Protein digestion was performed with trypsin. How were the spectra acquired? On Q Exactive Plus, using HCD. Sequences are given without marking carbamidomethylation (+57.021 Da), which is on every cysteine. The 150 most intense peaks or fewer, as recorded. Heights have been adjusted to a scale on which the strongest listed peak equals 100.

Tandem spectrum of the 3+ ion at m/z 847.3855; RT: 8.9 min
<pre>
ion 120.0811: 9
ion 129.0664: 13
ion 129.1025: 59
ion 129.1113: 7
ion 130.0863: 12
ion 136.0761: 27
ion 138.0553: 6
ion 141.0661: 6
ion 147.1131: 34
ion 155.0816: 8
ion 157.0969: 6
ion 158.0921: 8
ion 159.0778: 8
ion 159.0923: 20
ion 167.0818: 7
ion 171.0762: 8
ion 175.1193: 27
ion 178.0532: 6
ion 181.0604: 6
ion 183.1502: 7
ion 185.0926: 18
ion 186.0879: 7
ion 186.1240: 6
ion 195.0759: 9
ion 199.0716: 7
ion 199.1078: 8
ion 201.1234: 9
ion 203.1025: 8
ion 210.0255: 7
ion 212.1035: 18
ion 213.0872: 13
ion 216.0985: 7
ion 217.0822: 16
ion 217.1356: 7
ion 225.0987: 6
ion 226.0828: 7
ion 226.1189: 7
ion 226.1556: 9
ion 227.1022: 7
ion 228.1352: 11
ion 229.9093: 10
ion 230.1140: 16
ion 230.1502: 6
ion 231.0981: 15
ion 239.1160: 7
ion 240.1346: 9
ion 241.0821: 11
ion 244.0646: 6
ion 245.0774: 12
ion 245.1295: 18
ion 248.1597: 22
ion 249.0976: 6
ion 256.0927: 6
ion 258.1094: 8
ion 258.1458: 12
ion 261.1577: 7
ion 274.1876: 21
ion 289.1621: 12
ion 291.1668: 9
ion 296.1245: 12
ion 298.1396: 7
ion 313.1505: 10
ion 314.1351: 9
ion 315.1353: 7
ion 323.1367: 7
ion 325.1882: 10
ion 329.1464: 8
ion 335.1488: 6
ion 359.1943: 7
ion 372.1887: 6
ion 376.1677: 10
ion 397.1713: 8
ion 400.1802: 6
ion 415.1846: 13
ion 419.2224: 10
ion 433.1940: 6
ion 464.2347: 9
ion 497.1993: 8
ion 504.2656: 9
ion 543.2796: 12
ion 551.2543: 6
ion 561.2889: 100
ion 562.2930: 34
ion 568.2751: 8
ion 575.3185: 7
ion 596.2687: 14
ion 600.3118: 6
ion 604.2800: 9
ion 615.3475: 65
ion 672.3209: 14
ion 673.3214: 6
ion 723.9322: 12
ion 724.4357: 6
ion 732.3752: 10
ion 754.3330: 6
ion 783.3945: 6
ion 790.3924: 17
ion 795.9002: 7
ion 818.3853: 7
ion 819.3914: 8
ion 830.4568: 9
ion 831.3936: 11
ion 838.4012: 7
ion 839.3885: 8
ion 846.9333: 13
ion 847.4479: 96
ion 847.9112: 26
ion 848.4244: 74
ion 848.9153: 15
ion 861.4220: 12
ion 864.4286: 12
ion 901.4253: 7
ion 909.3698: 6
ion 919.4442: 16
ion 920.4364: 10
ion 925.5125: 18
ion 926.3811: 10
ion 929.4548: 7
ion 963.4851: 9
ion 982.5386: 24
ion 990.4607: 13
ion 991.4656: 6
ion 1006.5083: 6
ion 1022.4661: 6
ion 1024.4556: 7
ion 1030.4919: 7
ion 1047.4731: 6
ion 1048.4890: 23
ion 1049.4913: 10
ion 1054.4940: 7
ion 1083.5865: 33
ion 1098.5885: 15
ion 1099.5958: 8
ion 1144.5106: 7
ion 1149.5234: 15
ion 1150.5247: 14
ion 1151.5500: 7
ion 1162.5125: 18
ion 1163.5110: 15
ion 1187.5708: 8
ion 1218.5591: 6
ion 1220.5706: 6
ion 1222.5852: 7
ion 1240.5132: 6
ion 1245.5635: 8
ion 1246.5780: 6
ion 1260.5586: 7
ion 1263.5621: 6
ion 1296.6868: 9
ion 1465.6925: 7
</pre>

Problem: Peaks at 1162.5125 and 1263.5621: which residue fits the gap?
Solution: The two peaks differ by 101.0496; this matches threonine (T), residue mass 101.0477.

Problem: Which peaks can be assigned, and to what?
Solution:
mz,ion
561.2889,y5
129.1025,y1-18
147.1131,y1
562.2930,y5 13C
1048.4890,y9
248.1597,y2
1162.5125,b10
790.3924,y7
919.4442,y8
1149.5234,y10
1163.5110,b10 13C
1150.5247,y10 13C
672.3209,y6-17
990.4607,b8
415.1846,int. PSET
130.0863,y1-17
543.2796,y5-18
296.1245,int. PSE-18
861.4220,b7
376.1677,int. PFM
1049.4913,y9 13C
732.3752,b6
313.1505,int. QPS
504.2656,b4
120.0811,imm(F)
314.1351,int. PSE
226.1556,b2
604.2800,int. PFMLD
464.2347,y4
1245.5635,b11-18
1260.5586,y11-17
1144.5106,b10-18
359.1943,y3-18
901.4253,y8-18
1263.5621,b11
1047.4731,b9
673.3214,y6-17 13C
230.1502,y2-18
991.4656,b8 13C

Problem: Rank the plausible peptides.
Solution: KPFMLDEEGDTQTEETQPSETK
P(correct): 99%